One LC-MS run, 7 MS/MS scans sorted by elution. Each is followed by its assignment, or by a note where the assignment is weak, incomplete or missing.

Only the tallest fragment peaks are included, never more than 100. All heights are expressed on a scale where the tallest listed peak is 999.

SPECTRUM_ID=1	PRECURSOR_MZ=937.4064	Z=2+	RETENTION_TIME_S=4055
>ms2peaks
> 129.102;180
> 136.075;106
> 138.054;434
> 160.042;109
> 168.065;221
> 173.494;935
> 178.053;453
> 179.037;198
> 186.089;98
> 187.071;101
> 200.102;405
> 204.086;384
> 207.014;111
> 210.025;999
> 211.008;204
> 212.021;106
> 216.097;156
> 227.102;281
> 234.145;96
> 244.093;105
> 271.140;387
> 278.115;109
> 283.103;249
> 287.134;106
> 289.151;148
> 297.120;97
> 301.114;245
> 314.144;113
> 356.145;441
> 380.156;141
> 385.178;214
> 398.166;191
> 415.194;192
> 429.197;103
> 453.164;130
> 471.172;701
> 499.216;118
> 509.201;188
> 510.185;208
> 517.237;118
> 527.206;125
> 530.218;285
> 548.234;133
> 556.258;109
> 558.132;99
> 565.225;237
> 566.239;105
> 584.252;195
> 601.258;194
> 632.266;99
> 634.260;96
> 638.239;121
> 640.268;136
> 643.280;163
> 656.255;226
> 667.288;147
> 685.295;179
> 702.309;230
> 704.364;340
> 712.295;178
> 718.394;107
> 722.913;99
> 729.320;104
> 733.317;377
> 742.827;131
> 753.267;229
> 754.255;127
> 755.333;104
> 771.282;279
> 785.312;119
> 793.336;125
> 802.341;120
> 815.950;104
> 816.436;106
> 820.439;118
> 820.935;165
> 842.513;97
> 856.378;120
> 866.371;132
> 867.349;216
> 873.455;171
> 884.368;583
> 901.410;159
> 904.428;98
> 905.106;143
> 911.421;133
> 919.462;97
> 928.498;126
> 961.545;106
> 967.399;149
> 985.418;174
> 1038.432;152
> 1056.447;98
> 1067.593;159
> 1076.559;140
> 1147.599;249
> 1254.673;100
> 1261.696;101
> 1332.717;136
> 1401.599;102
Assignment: EGNPEEDITADQTNAQAA (very high, 99%)
Molecular formula: C74H116N22O35
Error: +0.5 ppm
Protein: Macrophage-capping protein (Capg, Q99LB4)
Cleavage: one end was not made by the enzyme
Ions assigned: PEED internal = 471.172, b8 = 884.368, PEE internal = 356.145, y3-H2O = 271.140, b7 = 771.282, b3-H2O = 283.103, b3 = 301.114, b7-H2O = 753.267, b6 = 656.255, b8-NH3 = 867.349, b5-NH3 = 510.185, QTNA internal = 415.194, b4 = 398.166, b5-H2O = 509.201, b9 = 985.418, b10-H2O = 1038.432, b9-H2O = 967.399, y3 = 289.151, b4-H2O = 380.156, b7-NH3 = 754.255, b5 = 527.206, b6-H2O = 638.239, a5 = 499.216, NAQ internal = 314.144, TNA internal = 287.134, b2 = 187.071, b10 = 1056.447

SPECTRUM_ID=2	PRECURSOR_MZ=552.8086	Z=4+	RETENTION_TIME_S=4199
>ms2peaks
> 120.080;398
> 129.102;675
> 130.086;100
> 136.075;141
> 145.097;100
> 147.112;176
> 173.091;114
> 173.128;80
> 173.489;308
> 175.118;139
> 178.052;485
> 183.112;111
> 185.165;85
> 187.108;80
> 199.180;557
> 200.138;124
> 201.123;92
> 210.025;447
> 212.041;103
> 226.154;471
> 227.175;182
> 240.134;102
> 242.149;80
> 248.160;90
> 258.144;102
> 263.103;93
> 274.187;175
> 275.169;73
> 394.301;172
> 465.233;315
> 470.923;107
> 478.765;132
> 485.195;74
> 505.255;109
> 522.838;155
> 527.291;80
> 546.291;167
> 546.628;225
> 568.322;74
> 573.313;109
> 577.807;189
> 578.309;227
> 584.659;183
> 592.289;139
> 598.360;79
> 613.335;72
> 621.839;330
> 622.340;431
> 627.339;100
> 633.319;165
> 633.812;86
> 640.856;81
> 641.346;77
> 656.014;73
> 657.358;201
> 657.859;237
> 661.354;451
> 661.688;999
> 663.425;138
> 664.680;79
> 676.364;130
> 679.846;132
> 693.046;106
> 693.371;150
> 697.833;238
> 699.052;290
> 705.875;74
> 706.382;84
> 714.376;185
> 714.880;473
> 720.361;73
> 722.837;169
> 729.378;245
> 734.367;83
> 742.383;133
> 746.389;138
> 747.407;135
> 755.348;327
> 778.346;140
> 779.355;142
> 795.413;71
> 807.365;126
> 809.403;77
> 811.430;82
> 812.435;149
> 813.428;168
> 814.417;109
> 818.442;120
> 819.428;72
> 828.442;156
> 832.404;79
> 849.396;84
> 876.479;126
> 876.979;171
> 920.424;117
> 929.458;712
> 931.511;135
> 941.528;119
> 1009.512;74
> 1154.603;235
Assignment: ILTEKEQIVPKPEEEVAQK (very high, 99%)
Molecular formula: C98H166N24O33
Error: +0.2 ppm
Cleavage: one end was not made by the enzyme
Ions assigned: y17^3+ 13C = 661.688, y8 = 929.458, y1-H2O = 129.102, a2 = 199.180, y17^3+ = 661.354, y8^2+ = 465.233, y18^3+ = 699.052, y10 = 1154.603, y10^2+ 13C = 578.309, y10^2+ = 577.807, y15^3+ = 584.659, b2 = 227.175, y1 = 147.112, y15^2+ 13C = 876.979, y14^2+ = 812.435, y15^2+ = 876.479, y2-NH3 = 258.144, y1-NH3 = 130.086, y11^2+ = 627.339, y7 = 832.404, y2 = 275.169

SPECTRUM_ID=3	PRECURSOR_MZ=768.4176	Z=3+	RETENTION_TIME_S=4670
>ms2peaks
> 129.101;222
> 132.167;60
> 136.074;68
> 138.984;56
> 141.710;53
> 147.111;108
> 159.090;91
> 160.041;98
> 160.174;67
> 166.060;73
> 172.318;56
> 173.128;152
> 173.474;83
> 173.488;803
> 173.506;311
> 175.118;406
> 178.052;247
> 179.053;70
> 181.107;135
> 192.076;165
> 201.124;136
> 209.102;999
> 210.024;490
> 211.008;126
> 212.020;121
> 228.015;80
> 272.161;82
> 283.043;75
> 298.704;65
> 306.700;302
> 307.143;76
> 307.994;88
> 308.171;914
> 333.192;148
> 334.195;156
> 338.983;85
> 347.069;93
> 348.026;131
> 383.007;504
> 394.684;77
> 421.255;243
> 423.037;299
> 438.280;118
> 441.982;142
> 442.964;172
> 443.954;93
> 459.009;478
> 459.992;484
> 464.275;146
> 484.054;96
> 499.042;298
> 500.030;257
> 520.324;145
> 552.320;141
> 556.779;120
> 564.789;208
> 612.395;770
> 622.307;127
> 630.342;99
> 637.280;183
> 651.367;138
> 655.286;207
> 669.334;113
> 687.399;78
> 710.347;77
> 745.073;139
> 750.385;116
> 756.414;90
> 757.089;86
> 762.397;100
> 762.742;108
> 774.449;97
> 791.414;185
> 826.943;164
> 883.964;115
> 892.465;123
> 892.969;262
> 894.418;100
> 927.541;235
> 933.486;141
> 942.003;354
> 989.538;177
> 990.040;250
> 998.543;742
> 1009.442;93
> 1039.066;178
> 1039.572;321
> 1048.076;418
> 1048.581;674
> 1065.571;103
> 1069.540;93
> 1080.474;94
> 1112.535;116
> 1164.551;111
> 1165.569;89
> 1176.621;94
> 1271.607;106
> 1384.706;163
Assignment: AHVIVMAATNRPN(deam)SIDPALRR (moderate, 80%) or AHVIVMAATN(deam)RPNSIDPALRR (very low, 5%)
These differ only in where the modification sits.
Protein: Transitional endoplasmic reticulum ATPase (Vcp, Q01853)
Ions assigned, taking the likeliest candidate: b2 = 209.102, b3 = 308.171, y5 = 612.395, y18^2+ = 998.543, y19^2+ 13C = 1048.581, y19^2+ = 1048.076, y1 = 175.118, y17^2+ = 942.003, y19-NH3^2+ = 1039.572, y5^2+ = 306.700, y16^2+ 13C = 892.969, y18-NH3^2+ = 990.040, b4 = 421.255, y8 = 927.541, y19-H2O^2+ = 1039.066, y18-H2O^2+ = 989.538, y15^2+ = 826.943, y8^2+ = 464.275, b5 = 520.324, y17-NH3^2+ = 933.486, b6 = 651.367, a2 = 181.107, y16^2+ = 892.465, PALR internal = 438.280, y16-NH3^2+ = 883.964, precursor-NH3^3+ = 762.742

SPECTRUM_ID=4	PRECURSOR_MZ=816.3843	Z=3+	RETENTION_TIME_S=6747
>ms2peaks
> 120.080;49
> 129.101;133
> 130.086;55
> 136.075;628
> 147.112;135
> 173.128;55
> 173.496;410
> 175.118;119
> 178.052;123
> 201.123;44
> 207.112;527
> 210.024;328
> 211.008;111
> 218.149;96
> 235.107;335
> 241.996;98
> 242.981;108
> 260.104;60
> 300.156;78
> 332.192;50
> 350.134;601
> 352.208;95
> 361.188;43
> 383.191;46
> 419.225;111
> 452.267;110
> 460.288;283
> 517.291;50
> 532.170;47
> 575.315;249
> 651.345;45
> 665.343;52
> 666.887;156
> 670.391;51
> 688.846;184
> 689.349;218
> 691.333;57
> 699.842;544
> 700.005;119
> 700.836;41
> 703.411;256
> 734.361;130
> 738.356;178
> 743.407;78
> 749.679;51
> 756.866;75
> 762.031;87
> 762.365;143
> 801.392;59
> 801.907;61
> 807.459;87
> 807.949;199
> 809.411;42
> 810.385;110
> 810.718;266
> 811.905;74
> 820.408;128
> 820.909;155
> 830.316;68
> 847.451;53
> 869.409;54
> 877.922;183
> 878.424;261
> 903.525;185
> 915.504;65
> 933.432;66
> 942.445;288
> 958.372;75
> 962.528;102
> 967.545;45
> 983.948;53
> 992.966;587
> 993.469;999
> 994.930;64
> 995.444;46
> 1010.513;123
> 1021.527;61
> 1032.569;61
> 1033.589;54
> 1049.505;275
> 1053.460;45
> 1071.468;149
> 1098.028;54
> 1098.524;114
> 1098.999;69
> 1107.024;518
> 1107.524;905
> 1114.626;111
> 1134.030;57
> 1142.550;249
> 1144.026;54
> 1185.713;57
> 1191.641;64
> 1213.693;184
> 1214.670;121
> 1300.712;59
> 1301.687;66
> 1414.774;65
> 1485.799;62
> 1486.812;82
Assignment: YADLTEDQLPSC(cam)ESLKDTIAR, carrying a sodium ion in place of a proton (+21.982 Da) at an undetermined site (high, 90%)
Protein: Phosphoglycerate mutase 1 (Pgam1, Q9DBJ1)
Ions assigned: y17^2+ 13C = 993.469, y19^2+ 13C = 1107.524, imm Y = 136.075, b3 = 350.134, y17^2+ = 992.966, a2 = 207.112, y19^2+ = 1107.024, b2 = 235.107, y16^2+ = 942.445, y4 = 460.288, y18^2+ = 1049.505, precursor-NH3^3+ = 810.718, y15^2+ 13C = 878.424, y6 = 703.411, y20^2+ = 1142.550, y5 = 575.315, y12^2+ 13C = 689.349, y8 = 903.525, y12^2+ = 688.846, y15^2+ = 877.922, y19^3+ = 738.356, b9 = 1071.468, y20^3+ 13C = 762.365, y18^3+ = 700.005, y1 = 175.118, y19-H2O^2+ 13C = 1098.524, y8^2+ = 452.267, precursor-H2O^3+ = 810.385, y6^2+ = 352.208, y20^3+ = 762.031, ADL internal = 300.156, b8 = 958.372, b7 = 830.316, y16-H2O^2+ = 933.432, y9 = 1032.569, y20-NH3^2+ = 1134.030, SL-CO internal = 173.128, y15-NH3^2+ = 869.409, y19-H2O^2+ = 1098.028, b9-H2O = 1053.460, SL internal = 201.123, y14^2+ = 809.411

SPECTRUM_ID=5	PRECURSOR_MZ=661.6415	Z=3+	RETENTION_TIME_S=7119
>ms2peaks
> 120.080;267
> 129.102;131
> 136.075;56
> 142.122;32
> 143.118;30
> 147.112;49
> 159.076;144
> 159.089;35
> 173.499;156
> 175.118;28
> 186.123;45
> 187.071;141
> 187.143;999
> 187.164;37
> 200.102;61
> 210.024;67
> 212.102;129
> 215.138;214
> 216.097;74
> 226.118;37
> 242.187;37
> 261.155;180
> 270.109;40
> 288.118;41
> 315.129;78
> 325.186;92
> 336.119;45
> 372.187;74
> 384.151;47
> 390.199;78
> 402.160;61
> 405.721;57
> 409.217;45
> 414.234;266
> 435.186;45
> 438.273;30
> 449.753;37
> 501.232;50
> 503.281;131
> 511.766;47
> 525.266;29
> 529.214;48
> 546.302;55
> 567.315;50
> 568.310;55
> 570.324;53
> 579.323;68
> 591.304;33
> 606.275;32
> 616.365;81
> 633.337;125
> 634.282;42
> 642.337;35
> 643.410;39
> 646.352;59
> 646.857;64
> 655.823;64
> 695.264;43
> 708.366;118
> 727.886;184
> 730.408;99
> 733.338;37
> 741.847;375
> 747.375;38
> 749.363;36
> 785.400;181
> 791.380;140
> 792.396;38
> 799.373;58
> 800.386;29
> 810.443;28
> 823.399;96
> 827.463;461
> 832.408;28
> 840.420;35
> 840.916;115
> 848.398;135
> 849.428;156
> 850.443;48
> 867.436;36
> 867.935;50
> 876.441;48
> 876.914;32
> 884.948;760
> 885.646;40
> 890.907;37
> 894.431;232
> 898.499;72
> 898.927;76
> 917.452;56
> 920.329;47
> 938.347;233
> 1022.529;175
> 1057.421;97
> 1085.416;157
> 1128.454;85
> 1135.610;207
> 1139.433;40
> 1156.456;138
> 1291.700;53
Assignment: DATNVGDEGGFAPNILENK + a sodium ion in place of a proton (+21.982 Da) (site open) (high, 90%)
Protein: Alpha-enolase (Eno1, P17182)
Ions assigned: y7 = 827.463, y14^2+ = 741.847, imm F = 120.080, y7^2+ = 414.234, b10 = 938.347, y2 = 261.155, b11 = 1085.416, a2 = 159.076, b2 = 187.071, y15^2+ = 791.380, b12 = 1156.456, y16^2+ = 848.398, y1-H2O = 129.102, y4 = 503.281, y6 = 730.408, a11 = 1057.421, PNI internal = 325.186, a12 = 1128.454, y5 = 616.365, y3 = 390.199, y17^2+ = 898.927, y3-H2O = 372.187, y8 = 898.499, y12^2+ = 655.823, b4 = 402.160, y7-NH3^2+ = 405.721, b5 = 501.232, PNILE internal = 567.315, y1 = 147.112, b10-H2O = 920.329, b4-H2O = 384.151, b3 = 288.118, b3-H2O = 270.109, b12-NH3 = 1139.433, y8^2+ = 449.753, y14-NH3^2+ = 733.338, PNIL internal = 438.273, y7-NH3 = 810.443

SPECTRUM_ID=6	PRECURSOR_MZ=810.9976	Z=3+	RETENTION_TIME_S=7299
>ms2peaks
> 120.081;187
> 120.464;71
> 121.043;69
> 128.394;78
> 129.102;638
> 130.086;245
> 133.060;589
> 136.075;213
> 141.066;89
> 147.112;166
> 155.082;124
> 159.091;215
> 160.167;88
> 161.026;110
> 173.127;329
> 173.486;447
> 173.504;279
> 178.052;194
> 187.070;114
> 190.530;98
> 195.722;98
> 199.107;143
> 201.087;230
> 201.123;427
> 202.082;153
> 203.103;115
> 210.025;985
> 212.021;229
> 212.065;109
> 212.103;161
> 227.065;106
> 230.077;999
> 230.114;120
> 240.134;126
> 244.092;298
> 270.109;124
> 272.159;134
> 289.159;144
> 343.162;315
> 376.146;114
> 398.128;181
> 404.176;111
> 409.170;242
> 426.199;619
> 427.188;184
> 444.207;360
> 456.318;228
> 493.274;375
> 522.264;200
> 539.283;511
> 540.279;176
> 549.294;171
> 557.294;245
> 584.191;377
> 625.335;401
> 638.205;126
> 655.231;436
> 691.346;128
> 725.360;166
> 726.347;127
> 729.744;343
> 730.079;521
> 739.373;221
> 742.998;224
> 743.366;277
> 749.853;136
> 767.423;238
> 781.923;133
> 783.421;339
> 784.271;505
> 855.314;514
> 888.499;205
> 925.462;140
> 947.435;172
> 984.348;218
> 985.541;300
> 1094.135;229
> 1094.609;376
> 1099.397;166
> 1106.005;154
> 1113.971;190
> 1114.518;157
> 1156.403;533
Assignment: DNLTLWTSDTQGDEAEAGEGGEN and a sodium ion in place of a proton (+21.982 Da), position not fixed by the fragments (high, 90%)
Protein: 14-3-3 protein zeta/delta (Ywhaz, P63101)
Ions assigned: b2 = 230.077, b4-H2O = 426.199, y1 = 133.060, y12 = 1156.403, y9 = 855.314, b5-H2O = 539.283, y8 = 784.271, y7 = 655.231, y6 = 584.191, b4 = 444.207, b3 = 343.162, GEG internal = 244.092, b6 = 743.366, b5 = 557.294, y10 = 984.348, imm W = 159.091, b4-NH3 = 427.188, y4 = 398.128, b6-H2O = 725.360, y11 = 1099.397, a2 = 202.082, b6-NH3 = 726.347, y7-NH3 = 638.205, b2-H2O = 212.065

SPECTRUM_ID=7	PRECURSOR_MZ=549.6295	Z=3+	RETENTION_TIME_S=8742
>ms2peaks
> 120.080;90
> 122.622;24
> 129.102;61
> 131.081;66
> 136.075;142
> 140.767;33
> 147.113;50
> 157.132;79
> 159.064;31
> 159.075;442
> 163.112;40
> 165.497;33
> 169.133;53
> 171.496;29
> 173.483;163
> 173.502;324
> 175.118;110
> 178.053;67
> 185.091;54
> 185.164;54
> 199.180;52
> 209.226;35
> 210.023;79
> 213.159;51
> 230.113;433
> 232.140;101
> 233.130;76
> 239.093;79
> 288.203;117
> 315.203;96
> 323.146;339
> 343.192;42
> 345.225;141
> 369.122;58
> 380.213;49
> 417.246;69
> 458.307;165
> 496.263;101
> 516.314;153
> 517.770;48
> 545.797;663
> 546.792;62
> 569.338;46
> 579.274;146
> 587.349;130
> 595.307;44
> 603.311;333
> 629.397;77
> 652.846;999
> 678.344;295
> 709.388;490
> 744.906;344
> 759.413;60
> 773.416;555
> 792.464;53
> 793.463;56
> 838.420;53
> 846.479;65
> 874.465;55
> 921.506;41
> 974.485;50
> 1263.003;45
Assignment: TGAIVDVPVGEELLGR + a sodium ion in place of a proton (+21.982 Da) (site open) (high, 90%)
Protein: ATP synthase F(1) complex subunit alpha, mitochondrial (Atp5f1a, Q03265)
Ions assigned: y12^2+ = 652.846, y7 = 773.416, y13^2+ = 709.388, b2 = 159.075, b3 = 230.113, y14^2+ = 744.906, y11^2+ = 603.311, b7 = 678.344, y4 = 458.307, b6 = 579.274, y3 = 345.225, y5 = 587.349, y1 = 175.118, y2 = 232.140, a4 = 315.203, a2 = 131.081, b9 = 874.465, IV-CO internal = 185.164, IV internal = 213.159, y5-H2O = 569.338, b4 = 343.192

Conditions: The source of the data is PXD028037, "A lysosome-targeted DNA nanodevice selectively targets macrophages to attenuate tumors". Organism(s): Mus musculus. Cells lysed in 4% sodium deoxycholate, reduced with DTT, alkylated with iodoacetamide, trypsin digested overnight, SDC removed by TFA precipitation, desalted on Oasis HLB µElution plate; LC-MS/MS on Orbitrap Fusion Lumos. Digestion enzyme: trypsin. Precursors were fragmented using HCD; instrument: Orbitrap Fusion Lumos.